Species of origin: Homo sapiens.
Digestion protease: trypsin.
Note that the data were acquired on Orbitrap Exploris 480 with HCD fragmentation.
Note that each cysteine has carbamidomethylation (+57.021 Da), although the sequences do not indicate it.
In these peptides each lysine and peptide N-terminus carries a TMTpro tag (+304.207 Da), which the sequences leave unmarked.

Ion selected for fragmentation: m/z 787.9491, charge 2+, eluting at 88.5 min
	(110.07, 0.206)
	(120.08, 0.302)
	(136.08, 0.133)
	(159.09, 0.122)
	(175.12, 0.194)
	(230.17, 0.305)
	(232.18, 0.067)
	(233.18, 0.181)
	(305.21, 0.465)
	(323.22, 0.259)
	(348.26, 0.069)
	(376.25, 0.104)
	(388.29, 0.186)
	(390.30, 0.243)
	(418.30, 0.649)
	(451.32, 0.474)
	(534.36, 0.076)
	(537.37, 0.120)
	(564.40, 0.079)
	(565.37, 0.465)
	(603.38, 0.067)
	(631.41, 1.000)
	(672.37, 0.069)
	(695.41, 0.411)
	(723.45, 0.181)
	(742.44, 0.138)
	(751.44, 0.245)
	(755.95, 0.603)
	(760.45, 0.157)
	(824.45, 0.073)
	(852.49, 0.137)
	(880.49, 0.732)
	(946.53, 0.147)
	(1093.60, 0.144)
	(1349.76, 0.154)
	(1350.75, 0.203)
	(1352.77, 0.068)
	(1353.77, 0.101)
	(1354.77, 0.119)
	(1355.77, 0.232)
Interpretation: LFWEPM[+15.9949]K [very high, 98%]
Mass error: +0.8 ppm
Explained intensity: 70%
Bond coverage: 5 of 6
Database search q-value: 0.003
Observed mass: 1573.884 Da
Order not fixed by the main ion series: P5-M6
Annotated peaks:
120.08  Imm-F
159.09  Imm-W
305.21  intact tag
390.30  a1
418.30  b1
451.32  y1
534.36  y2-64
537.37  a2
565.37  b2
631.41  y3-64
695.41  y3
723.45  a3
751.44  b3
755.95  precursor-64^2
760.45  y4-64
824.45  y4
852.49  a4
880.49  b4
946.53  y5-64
1093.60  y6-64